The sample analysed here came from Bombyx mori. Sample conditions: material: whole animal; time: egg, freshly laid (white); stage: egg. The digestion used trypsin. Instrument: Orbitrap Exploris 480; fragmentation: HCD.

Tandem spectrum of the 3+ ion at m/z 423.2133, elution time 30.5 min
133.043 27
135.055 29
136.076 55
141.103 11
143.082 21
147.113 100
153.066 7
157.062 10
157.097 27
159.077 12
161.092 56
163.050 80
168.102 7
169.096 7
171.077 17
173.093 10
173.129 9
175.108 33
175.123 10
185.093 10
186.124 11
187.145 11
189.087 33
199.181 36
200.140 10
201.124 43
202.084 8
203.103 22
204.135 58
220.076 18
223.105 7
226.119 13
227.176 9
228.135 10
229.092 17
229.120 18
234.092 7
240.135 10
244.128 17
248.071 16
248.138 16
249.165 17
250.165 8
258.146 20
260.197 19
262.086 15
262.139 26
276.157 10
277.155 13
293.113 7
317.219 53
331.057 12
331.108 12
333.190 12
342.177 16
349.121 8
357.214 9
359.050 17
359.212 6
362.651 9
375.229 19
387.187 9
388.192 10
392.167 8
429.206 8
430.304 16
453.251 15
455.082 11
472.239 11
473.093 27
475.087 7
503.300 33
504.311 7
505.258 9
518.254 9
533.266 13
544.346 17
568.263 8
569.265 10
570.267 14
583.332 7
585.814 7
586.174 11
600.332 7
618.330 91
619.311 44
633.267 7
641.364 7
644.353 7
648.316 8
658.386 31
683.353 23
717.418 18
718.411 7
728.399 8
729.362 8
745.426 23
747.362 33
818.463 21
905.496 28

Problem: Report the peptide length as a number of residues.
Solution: The peptide has 11 residues.

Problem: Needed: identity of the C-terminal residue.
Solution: K = lysine.

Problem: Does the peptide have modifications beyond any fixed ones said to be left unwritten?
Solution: Yes, namely carbamidomethylation on C3.

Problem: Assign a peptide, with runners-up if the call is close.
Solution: TTC[Carbamidomethyl]STVDKLDK - almost certain, 99%

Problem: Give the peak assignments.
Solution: 147.113 y1+; 175.108 a2+; 905.496 y8+; 133.043 imm C(cam); 262.139 y2+; 203.103 b2+; 818.463 y7+; 375.229 y3+; 717.418 y6+; 244.128 y2-H2O+; 453.251 y8++; 533.266 y9++; 185.093 b2-H2O+; 357.214 y3-H2O+; 600.332 y5-H2O+; 359.212 y6++

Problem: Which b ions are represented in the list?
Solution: b2.